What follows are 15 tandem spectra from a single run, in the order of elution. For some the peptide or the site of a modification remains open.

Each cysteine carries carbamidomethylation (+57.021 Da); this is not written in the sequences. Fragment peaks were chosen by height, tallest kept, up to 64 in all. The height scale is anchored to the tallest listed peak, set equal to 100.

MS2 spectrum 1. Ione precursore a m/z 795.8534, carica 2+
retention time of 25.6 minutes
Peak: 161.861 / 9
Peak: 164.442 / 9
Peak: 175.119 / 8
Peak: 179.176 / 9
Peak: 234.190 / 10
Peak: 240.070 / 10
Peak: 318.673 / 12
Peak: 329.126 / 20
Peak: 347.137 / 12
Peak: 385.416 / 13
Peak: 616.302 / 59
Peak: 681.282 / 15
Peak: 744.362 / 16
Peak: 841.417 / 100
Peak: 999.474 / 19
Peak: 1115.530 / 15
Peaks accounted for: 175.12 y1 +R | 744.36 y5 | 841.42 y6 +P | 999.47 y8 +GT
Possible peptides:
* AMLDCGTPHREM(ox)R picked at isotope +1, 65%

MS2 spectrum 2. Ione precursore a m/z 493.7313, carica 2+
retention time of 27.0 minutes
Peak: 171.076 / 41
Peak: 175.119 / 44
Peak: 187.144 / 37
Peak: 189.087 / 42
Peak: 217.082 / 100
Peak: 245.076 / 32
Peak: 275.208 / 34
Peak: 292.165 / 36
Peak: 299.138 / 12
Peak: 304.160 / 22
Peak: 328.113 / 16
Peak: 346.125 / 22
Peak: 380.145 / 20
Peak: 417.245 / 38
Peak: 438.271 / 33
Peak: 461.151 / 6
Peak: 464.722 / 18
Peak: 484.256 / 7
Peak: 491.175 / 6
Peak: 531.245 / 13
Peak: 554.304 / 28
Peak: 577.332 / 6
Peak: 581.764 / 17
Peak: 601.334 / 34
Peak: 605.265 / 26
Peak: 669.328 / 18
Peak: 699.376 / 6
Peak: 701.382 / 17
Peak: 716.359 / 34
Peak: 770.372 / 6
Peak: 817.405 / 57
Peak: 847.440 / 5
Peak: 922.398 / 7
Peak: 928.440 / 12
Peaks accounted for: 175.12 y1 +R | 304.16 y2 +E | 417.25 y3 +I | 554.30 y4 +H | 669.33 y5 +D | 770.37 y6 +T | 217.08 b2 +DT | 189.09 a2
Possible peptides:
* DTTDHIER, 99%
Order taken from the database: D1-T2

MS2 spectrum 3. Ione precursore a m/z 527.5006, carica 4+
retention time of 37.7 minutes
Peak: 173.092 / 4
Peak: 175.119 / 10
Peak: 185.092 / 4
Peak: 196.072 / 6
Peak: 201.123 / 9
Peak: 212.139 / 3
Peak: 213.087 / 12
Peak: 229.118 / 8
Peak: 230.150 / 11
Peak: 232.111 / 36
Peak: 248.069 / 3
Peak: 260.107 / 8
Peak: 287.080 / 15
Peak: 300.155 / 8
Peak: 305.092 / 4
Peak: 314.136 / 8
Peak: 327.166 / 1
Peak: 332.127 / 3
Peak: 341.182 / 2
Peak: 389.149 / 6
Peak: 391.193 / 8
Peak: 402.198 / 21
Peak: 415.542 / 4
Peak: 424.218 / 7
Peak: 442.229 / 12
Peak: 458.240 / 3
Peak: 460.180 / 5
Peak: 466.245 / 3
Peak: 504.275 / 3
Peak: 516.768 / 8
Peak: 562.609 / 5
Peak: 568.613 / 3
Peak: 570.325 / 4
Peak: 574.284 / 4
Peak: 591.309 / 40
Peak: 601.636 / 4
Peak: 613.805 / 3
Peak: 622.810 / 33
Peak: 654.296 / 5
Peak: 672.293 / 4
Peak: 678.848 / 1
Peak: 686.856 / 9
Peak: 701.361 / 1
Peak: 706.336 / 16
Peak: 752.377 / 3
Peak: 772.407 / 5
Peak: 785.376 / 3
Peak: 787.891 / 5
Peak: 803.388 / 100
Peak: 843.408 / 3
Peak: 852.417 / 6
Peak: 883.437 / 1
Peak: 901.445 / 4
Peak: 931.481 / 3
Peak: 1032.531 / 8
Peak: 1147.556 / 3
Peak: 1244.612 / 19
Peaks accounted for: 175.12 y1 +R | 391.19 y3 +SE | 504.28 y4 +L | 591.31 y5 +S | 706.34 y6 +D | 803.39 y7 +P | 402.20 y7 2+ | 931.48 y8 +K | 466.25 y8 2+ | 1032.53 y9 +T | 516.77 y9 2+ | 1147.56 y10 +D | 574.28 y10 2+ | 1244.61 y11 +P | 622.81 y11 2+ | 415.54 y11 3+ | 686.86 y12 2+ +K | 458.24 y12 3+ | 752.38 y13 2+ +M | 787.89 y14 2+ +A | 852.42 y15 2+ +E | 568.61 y15 3+ | 601.64 y16 3+ +V | 305.09 b3 +GSC | 785.38 y7-H2O | 613.81 y11-H2O 2+ | 843.41 y15-H2O 2+ | 287.08 b3-H2O | 185.09 PD-CO internal | 201.12 SL internal | 212.14 TK-H2O internal | 213.09 PD internal | 229.12 VE internal | 230.15 TK internal | 232.11 CV-CO internal | 248.07 SC internal | 260.11 CV internal | 300.16 VEA internal | 314.14 PDT internal | 332.13 EAM internal | 341.18 KPD internal | 389.15 CVE internal | 442.23 KPDT internal
Possible peptides:
* GSCVEAMKPDTKPDSLSER, 75%

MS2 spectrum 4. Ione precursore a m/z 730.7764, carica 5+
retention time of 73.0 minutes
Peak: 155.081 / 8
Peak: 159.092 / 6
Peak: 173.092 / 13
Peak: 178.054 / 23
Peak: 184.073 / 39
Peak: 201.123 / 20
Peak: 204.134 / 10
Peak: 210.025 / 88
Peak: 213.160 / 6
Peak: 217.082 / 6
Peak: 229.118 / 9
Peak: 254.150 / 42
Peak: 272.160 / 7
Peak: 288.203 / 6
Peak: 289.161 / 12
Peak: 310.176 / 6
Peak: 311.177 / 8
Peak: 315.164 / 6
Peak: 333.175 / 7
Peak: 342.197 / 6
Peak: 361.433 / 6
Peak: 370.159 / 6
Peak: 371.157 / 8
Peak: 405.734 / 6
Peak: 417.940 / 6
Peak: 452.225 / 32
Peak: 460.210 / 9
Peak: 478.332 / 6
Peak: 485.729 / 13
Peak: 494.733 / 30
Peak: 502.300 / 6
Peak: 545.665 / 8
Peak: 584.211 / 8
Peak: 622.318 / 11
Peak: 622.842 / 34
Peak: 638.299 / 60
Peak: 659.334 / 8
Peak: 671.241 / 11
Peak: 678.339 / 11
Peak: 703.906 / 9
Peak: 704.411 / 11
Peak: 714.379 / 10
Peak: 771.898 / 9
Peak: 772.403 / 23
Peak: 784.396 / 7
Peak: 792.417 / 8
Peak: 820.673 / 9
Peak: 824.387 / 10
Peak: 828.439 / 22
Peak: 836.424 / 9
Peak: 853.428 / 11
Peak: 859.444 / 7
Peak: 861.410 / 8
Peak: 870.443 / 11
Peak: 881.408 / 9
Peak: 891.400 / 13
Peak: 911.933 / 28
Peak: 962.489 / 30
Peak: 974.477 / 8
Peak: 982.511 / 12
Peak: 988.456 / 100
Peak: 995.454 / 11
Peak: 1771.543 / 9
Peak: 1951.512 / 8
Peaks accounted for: 204.13 y2 +GK | 333.18 y3 +E | 891.40 y9 | 988.46 y10 +P | 494.73 y10 2+ | 714.38 y14 2+ | 771.90 y15 2+ +D | 828.44 y16 2+ +I | 173.09 b2 +AT | 272.16 b3 +V | 315.16 y3-H2O | 485.73 y10-H2O 2+ | 155.08 b2-H2O | 254.15 b3-H2O | 371.16 PGTD internal | 772.40 y15 2+ isotope
Possible peptides:
* ATVVDSKLTTHTDTYTMKIDLVVKPGTDEGVEGK picked at isotope +1, 90%
Order taken from the database: A1-T2, V4-K18, L21-K24, G26-V31, G33-K34

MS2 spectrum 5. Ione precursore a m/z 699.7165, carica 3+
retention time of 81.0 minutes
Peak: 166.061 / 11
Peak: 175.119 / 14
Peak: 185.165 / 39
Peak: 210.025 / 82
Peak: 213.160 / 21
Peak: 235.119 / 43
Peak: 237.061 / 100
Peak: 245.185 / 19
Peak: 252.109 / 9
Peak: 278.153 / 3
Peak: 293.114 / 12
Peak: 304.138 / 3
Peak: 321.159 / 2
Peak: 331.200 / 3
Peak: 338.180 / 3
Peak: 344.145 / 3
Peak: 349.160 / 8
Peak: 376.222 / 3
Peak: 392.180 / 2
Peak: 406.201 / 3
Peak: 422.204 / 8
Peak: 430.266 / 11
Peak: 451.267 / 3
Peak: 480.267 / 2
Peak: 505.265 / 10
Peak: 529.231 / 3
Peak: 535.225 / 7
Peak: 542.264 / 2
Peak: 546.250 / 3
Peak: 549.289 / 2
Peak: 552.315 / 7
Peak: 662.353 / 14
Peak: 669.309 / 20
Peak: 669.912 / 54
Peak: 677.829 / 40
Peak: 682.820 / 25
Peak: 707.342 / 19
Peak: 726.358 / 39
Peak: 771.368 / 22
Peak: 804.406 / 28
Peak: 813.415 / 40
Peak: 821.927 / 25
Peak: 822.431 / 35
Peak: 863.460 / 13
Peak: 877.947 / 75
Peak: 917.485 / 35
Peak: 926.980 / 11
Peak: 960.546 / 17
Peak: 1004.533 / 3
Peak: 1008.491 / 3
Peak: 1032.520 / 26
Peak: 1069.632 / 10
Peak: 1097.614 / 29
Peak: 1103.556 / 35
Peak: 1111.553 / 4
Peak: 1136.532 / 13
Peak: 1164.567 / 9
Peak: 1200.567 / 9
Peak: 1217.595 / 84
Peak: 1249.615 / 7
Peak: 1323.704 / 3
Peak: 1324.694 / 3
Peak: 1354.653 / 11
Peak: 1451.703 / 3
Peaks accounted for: 245.19 y2 +IL | 213.16 b2 +LV | 376.22 b3 +Y | 505.27 b4 +E | 960.55 b8 | 1097.61 b9 +H | 1323.70 b11 +PE | 662.35 b11 2+ | 813.42 b14 2+ +SSQ | 926.98 b16 2+ +QV | 804.41 b14-H2O 2+ | 185.17 a2
Possible peptides:
* LVYEISVRHPESSQQVIL, 90%
Order taken from the database: L1-V2, I5-R8, P10-E11, S12-Q14, Q15-V16

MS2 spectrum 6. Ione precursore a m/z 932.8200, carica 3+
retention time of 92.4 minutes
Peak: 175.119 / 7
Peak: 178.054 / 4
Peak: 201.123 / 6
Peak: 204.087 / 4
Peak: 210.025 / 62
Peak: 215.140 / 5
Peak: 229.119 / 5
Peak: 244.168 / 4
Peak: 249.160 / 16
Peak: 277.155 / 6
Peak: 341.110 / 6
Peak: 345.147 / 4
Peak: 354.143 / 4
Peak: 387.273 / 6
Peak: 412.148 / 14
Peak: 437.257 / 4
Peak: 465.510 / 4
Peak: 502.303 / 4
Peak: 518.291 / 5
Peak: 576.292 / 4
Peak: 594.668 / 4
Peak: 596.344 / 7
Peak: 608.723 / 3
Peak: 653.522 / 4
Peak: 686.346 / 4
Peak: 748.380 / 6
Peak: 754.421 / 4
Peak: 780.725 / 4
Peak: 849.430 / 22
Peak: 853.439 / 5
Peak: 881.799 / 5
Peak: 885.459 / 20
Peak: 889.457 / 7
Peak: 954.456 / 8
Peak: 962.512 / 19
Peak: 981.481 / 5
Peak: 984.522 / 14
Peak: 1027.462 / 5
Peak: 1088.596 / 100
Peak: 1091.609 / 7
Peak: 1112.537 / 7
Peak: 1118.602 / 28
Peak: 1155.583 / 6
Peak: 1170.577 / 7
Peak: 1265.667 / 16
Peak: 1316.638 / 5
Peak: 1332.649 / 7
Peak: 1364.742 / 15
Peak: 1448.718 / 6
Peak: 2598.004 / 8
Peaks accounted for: 518.29 y4 | 748.38 y6 +TE | 849.43 y7 +T | 962.51 y8 +I | 1118.60 y10 +GV | 1265.67 y11 +F | 1364.74 y12 +V | 277.16 b2 +YL | 853.44 b7 | 1332.65 b12 | 576.29 b11-H2O 2+ | 249.16 a2
Possible peptides:
* YLYGKEVTGTGYVVFGVITTENEKK picked at isotope +1, 90%
Order taken from the database: Y1-L2, Y3-V7, T8-Y12, G16-V17, T20-E21, N22-K25

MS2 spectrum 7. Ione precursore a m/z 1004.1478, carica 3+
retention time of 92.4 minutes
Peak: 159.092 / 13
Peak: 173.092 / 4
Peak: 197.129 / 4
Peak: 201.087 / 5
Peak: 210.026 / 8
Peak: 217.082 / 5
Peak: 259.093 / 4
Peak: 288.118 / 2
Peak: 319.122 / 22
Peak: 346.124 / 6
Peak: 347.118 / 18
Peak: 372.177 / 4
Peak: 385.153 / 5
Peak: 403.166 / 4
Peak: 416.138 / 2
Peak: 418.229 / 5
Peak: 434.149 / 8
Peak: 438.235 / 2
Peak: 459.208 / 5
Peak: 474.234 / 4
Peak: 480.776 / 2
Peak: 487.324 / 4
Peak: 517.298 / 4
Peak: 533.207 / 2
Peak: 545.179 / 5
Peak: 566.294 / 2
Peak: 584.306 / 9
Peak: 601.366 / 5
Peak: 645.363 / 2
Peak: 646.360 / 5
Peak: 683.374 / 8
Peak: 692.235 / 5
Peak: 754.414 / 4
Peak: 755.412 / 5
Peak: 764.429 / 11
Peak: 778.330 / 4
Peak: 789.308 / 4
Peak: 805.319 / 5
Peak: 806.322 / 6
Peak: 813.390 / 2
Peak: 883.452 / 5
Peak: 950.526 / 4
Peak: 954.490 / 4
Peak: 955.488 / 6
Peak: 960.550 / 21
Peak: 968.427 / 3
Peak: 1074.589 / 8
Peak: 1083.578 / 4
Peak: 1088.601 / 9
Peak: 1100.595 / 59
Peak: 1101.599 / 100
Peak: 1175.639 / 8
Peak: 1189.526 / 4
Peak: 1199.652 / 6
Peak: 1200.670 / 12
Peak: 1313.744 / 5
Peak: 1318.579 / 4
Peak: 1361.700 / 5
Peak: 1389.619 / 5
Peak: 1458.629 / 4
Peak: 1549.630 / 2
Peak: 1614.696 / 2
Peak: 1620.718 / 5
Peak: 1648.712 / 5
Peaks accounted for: 487.32 y4 | 601.37 y5 +N | 764.43 y6 +Y | 960.55 y8 +PV | 480.78 y8 2+ | 1074.59 y9 +N | 1175.64 y10 +T | 1361.70 y11 +W | 201.09 b2 +AE | 288.12 b3 +S | 1189.53 b11 | 1318.58 b12 +E | 1389.62 b13 +A | 1549.63 b14 +C | 1648.71 b15 +V | 968.43 b17 2+ +WT | 173.09 a2 | 1620.72 a15 | 474.23 NPVY internal | 159.09 immonium W
Possible peptides:
* AESLTASDREEEACVWTNPVYNIQVK picked at isotope +1, 99%
Order taken from the database: A1-E2, L4-E11, P19-V20, I23-K26

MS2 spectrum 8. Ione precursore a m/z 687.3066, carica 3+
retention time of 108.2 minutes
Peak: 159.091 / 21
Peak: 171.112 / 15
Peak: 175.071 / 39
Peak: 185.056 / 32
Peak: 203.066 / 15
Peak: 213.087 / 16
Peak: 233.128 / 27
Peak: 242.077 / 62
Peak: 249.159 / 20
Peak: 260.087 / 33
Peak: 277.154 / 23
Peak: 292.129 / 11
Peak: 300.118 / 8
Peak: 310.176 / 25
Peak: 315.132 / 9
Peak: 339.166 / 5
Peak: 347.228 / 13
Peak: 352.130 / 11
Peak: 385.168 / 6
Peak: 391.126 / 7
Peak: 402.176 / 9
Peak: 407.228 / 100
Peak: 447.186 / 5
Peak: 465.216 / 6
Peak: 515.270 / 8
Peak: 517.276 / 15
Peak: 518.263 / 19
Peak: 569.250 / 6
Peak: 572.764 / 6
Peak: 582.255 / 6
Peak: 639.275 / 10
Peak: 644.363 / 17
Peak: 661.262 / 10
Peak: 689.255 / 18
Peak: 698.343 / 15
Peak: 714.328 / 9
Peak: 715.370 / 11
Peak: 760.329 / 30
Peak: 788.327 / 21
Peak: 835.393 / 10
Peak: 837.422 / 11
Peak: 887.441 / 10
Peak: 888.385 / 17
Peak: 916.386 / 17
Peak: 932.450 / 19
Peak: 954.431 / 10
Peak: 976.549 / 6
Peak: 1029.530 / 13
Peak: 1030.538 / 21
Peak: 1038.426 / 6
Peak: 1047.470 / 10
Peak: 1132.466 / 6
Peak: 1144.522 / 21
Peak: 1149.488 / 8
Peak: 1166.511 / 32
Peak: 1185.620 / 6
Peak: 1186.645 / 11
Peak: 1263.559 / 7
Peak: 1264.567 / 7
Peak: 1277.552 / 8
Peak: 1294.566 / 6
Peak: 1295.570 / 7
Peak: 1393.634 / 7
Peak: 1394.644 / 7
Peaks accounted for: none made
Possible peptides: no reliable match

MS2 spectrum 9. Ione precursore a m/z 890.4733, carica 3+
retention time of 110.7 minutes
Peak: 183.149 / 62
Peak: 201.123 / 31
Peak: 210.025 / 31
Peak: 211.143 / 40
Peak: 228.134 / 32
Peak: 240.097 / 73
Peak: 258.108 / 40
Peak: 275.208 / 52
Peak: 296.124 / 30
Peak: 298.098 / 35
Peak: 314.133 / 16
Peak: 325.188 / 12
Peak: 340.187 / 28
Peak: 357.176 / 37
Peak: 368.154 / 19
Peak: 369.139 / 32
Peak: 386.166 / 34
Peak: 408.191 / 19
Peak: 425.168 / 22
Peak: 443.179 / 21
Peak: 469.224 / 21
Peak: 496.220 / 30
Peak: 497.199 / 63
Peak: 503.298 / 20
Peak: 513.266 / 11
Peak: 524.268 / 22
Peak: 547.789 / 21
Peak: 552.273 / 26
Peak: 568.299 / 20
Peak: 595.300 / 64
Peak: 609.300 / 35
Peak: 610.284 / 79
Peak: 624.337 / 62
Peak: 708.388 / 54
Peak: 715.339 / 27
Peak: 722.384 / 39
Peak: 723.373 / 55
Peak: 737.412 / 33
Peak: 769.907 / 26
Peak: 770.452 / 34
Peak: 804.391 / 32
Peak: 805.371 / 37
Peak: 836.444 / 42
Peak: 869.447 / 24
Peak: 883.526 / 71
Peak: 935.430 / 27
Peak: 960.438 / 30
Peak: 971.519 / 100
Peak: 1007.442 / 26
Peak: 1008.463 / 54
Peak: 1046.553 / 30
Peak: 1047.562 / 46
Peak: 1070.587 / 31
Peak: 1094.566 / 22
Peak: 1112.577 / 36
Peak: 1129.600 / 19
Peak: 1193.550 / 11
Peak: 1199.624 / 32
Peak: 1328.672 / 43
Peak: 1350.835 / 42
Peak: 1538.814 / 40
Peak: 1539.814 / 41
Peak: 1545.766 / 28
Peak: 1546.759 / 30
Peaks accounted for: 275.21 y2 +KK | 624.34 y5 +SFD | 737.41 y6 +I | 971.52 y8 +SF | 1070.59 y9 +V | 1199.62 y10 +E | 1328.67 y11 +E | 1538.81 y13 +PL | 769.91 y13 2+ | 386.17 b3 +QQE | 1129.60 b9 | 240.10 b2-NH3 | 368.15 b3-H2O | 369.14 b3-NH3 | 496.22 b4-H2O | 497.20 b4-NH3 | 609.30 b5-H2O | 610.28 b5-NH3 | 722.38 b6-H2O | 723.37 b6-NH3 | 869.45 b7-H2O | 1112.58 b9-NH3 | 183.15 PL-CO internal | 201.12 IS internal | 211.14 PL internal | 258.11 QE internal | 325.19 NPL internal | 340.19 PLE internal | 503.30 LFKN internal | 568.30 PLEEV internal | 1539.81 y13 isotope
Possible peptides:
* QQEQILFKNPLEEVSFISFDKK picked at isotope +2, 90%
Order taken from the database: Q1-E3, Q4-N9, P10-L11, S15-F16, S18-D20

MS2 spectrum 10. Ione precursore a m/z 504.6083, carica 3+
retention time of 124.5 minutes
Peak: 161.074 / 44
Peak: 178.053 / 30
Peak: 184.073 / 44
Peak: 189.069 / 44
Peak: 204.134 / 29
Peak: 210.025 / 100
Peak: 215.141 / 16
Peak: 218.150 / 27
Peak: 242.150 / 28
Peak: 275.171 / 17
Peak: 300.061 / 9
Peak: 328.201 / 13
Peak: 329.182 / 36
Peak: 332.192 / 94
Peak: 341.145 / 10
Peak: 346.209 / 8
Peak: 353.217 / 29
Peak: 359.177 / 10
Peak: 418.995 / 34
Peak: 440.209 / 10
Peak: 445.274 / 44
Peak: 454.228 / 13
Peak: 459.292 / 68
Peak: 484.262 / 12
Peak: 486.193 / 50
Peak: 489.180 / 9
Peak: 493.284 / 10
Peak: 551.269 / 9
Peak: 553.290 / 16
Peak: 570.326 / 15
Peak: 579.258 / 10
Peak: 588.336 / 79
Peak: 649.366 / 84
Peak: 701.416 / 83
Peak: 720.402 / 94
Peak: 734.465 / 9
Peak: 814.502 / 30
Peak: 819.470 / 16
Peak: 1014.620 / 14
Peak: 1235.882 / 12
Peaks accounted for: 204.13 y2 +GK | 275.17 y3 +A | 332.19 y4 +G | 445.27 y5 +I | 649.37 y7 +GF | 720.40 y8 +A | 819.47 y9 +V | 189.07 b2 +GM | 359.18 b4 +AV | 579.26 b6 +YG | 161.07 a2 | 242.15 IGA internal
Possible peptides:
* GMAVYGIVAGFIGAGK picked at isotope +1, 99%
Order taken from the database: G1-M2, A3-V4, Y5-G6, G10-F11, G15-K16

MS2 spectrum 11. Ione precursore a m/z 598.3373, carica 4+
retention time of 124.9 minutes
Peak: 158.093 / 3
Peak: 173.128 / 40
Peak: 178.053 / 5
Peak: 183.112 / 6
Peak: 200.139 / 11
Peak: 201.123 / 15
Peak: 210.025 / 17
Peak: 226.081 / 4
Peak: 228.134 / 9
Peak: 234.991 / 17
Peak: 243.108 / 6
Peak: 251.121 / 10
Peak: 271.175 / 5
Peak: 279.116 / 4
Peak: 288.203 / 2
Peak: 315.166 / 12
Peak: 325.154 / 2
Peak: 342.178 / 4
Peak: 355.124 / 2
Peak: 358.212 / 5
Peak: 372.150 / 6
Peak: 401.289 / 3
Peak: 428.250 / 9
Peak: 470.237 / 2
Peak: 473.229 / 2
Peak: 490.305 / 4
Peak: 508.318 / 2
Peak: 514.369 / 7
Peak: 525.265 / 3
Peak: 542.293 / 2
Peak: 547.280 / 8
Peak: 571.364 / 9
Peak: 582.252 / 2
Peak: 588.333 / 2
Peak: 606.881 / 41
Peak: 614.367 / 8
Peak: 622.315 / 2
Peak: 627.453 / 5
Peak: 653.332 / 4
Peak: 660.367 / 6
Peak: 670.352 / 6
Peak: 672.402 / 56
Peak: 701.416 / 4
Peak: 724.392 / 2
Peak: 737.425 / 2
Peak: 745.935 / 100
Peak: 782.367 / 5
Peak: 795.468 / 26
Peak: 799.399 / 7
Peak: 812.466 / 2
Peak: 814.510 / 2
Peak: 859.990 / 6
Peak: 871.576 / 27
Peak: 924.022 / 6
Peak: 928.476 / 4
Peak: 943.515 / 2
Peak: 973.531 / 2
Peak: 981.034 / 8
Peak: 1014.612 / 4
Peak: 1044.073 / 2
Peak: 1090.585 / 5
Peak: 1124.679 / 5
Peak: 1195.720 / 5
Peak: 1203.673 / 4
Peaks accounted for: 288.20 y2 +IR | 401.29 y3 +L | 514.37 y4 +L | 627.45 y5 +L | 871.58 y7 +PF | 571.36 y9 2+ +NR | 606.88 y10 2+ +A | 672.40 y11 2+ +M | 745.94 y12 2+ +F | 795.47 y13 2+ +V | 859.99 y14 2+ +E | 924.02 y15 2+ +Q | 981.03 y16 2+ +N | 201.12 b2 +SI | 315.17 b3 +N | 428.25 b4 +L | 542.29 b5 +N | 670.35 b6 +Q | 799.40 b7 +E | 158.09 y1-NH3 | 271.18 y2-NH3 | 1195.72 y10-NH3 | 737.43 y12-NH3 2+ | 183.11 b2-H2O | 525.27 b5-NH3 | 782.37 b7-NH3 | 173.13 a2 | 200.14 IN-CO internal | 228.13 IN internal | 243.11 NQ internal | 251.12 FM-CO internal | 279.12 FM internal | 342.18 NLN internal | 358.21 PFL internal | 372.15 NQE internal | 470.24 NLNQ internal | 473.23 MANR internal
Possible peptides:
* SINLNQEVFMANRPFLLLIR picked at isotope +2, 99%
Order taken from the database: S1-I2, N12-R13, P14-F15, I19-R20

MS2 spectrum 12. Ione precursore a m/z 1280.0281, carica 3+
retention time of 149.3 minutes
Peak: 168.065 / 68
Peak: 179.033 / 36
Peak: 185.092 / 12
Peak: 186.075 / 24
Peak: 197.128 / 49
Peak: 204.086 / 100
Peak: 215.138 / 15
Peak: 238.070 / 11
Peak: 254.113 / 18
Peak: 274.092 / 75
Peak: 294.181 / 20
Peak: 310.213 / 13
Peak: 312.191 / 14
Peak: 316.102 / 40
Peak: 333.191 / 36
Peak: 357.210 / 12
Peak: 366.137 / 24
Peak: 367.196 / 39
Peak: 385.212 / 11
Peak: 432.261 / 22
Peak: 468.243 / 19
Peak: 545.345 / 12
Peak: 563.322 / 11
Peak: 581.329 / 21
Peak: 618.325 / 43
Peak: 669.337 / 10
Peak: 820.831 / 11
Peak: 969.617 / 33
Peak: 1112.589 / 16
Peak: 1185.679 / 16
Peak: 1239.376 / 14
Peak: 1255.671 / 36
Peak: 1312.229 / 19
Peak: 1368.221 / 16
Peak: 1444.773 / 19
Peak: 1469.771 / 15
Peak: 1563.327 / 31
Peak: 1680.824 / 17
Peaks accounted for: 333.19 y2 +WK | 432.26 y3 +V | 545.35 y4 +I | 969.62 y8 | 1185.68 y10 +SE | 1444.77 y12 +CV | 1255.67 y23 2+ | 1312.23 y24 2+ +I | 1563.33 y28 2+ | 215.14 b2 +IT | 197.13 b2-H2O | 310.21 b3-H2O | 581.33 b6-H2O | 294.18 TLP-H2O internal | 312.19 TLP internal | 385.21 LPSS internal
Possible peptides:
* ITLPSSITSWQITAIGLSN(deam)THGICVSEPLTLIVWK picked at isotope +1, 50%
* ITLPSSITSWQITAIGLSNTHGICVSEPLTLIVWK picked at isotope +2, 35%
The 1 Da shift has two readings: isotope or deamidation.

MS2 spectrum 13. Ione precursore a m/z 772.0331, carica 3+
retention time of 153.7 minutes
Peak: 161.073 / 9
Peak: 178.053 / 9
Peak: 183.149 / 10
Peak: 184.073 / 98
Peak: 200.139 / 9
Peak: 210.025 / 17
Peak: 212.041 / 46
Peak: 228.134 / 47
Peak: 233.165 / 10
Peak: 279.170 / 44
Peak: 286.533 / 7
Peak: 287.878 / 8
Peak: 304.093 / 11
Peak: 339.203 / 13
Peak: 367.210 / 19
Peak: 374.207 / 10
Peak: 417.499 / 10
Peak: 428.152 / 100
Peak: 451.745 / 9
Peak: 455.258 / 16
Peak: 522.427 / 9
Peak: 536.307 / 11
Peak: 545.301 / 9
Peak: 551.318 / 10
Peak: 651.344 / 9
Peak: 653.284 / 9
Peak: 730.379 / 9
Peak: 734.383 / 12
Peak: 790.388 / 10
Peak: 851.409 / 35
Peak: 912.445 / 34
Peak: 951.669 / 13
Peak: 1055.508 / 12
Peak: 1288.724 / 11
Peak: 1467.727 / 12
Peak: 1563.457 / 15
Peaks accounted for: 536.31 y4 | 651.34 y5 +D | 912.45 y7 +NF | 851.41 b7 | 1055.51 b9 +FG
Possible peptides:
* FPLYCLGFGMDVNFDFLEK picked at isotope +2, 90%
Order taken from the database: F1-G7, F8-G9, M10-V12, N13-F14, F16-K19

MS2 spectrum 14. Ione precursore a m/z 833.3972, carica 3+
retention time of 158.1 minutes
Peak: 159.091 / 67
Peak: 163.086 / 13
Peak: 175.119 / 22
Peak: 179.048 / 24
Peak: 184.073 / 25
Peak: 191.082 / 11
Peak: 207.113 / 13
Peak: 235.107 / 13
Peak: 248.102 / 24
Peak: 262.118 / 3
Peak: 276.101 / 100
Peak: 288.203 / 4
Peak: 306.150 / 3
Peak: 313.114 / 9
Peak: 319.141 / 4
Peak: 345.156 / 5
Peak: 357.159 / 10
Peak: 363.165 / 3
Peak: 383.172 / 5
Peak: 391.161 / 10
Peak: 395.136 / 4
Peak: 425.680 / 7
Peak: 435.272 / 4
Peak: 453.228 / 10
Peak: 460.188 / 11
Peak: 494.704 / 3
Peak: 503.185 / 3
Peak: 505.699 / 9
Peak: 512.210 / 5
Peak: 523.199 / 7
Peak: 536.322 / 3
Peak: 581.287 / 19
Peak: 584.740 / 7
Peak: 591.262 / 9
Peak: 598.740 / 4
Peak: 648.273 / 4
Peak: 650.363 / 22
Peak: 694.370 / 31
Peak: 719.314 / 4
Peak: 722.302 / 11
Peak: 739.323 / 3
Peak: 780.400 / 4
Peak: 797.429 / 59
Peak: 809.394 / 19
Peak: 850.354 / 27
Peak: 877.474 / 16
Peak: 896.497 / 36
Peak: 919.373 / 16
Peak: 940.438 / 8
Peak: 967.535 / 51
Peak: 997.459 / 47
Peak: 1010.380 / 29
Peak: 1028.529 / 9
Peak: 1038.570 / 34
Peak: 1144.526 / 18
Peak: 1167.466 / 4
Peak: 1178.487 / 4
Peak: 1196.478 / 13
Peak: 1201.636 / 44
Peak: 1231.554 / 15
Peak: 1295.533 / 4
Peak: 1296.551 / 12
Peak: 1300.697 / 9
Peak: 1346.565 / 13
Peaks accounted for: 175.12 y1 +R | 288.20 y2 +L | 435.27 y3 +F | 536.32 y4 +T | 650.36 y5 +N | 797.43 y6 +F | 896.50 y7 +V | 967.54 y8 +A | 1038.57 y9 +A | 1201.64 y10 +Y | 1300.70 y11 +V | 722.30 b6 | 850.35 b7 +Q | 1010.38 b8 +C | 1196.48 b9 +W | 1295.53 b10 +V | 780.40 y6-NH3 | 207.11 YA-CO internal | 235.11 YA internal | 262.12 FN internal | 357.16 PVC internal | 363.17 YAQ internal | 395.14 CYA internal | 523.20 CYAQ internal | 591.26 PVCYA internal | 719.31 PVCYAQ internal | 159.09 immonium W
Possible peptides:
* MPVCYAQCWVYAAVFNTFLR picked at isotope +2, 99%
Order taken from the database: M1-A6

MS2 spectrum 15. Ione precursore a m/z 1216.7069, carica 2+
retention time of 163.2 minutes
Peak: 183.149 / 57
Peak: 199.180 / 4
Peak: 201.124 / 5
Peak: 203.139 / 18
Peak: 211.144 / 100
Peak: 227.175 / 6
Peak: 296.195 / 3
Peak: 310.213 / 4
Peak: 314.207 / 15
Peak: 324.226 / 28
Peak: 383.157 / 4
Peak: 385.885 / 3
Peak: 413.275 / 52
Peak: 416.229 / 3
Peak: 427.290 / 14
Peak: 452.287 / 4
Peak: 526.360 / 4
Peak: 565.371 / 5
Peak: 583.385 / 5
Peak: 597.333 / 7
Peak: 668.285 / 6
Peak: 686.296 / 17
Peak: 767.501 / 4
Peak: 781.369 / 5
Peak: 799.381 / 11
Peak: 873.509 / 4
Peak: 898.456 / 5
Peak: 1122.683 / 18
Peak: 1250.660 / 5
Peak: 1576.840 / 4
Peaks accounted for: 203.14 y2 +IA | 413.28 y4 +PL | 201.12 b2 +SL | 314.21 b3 +I | 427.29 b4 +L | 526.36 b5 +V | 583.39 b6 +G | 767.50 b8 +LA | 1122.68 b11 +QNL | 296.20 b3-H2O | 565.37 b6-H2O | 310.21 LVP internal | 324.23 PLI internal
Possible peptides:
* SLILVGLAQNLPDSTLGDLVPLIA, 90%
Order taken from the database: S1-L2, L7-A8, Q9-L11, P12-V20, P21-L22, I23-A24

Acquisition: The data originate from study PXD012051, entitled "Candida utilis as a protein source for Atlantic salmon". The sample was sourced from Salmo salar. Conditions of this sample: material: blood plasma. The digestion used trypsin. MS used: Q Exactive.